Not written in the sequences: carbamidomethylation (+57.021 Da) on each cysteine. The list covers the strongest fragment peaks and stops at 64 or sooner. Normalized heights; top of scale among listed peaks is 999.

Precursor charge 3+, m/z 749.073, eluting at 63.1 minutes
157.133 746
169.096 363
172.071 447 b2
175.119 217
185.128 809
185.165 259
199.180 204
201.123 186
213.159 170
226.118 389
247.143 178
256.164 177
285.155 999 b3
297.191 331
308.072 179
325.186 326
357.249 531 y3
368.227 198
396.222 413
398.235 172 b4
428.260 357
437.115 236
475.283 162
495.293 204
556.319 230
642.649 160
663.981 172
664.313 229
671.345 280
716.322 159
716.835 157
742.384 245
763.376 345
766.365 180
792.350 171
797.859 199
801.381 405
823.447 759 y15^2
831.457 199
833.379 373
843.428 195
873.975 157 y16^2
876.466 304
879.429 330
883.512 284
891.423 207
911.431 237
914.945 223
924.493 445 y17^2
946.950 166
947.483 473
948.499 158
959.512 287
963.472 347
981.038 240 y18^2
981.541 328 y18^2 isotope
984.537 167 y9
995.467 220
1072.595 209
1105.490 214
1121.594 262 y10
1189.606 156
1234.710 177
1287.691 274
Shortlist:
1. NGLITTPSQVIHSENTPVPLK [strong, 90%]
PTMs: none
Calculated mass: 2244.2114 Da
Cleavages seen: 8 of 20
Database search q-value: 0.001
Stretches of unproven order: N1-G2, P7-I11, S13-V18, P19-K21

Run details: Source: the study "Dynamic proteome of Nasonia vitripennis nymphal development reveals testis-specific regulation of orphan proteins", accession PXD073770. Sample source (organism): Nasonia vitripennis. The peptides come from proteins digested with trypsin. Spectrometer: Q Exactive HF.